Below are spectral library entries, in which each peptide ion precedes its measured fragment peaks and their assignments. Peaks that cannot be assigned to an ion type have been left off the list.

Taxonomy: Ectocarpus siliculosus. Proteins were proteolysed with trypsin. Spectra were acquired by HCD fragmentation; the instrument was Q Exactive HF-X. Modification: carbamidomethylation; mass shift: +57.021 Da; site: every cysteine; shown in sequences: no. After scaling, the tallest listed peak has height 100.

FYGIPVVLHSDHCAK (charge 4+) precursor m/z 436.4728
129.103  18 [y1-H2O+]
130.087  19 [y1-NH3+]
136.076  100 [immonium Y]
147.113  15 [y1+]
283.144  61 [a2+]
296.197  26 [internal PVV]
311.139  21 [b2+]
368.161  34 [b3+]
378.180  15 [y3+]
418.678  12 [y7-H2O++]
421.549  23 [y11+++]
427.683  43 [y7++]
453.252  16 [a4+]
481.244  12 [b4+]
484.225  18 [y8++]
515.238  20 [y4+]
533.759  29 [y9++]
583.295  20 [y10++]
631.820  31 [y11++]
717.298  37 [y6+]
854.357  30 [y7+]
967.444  14 [y8+]
Conf.: 99%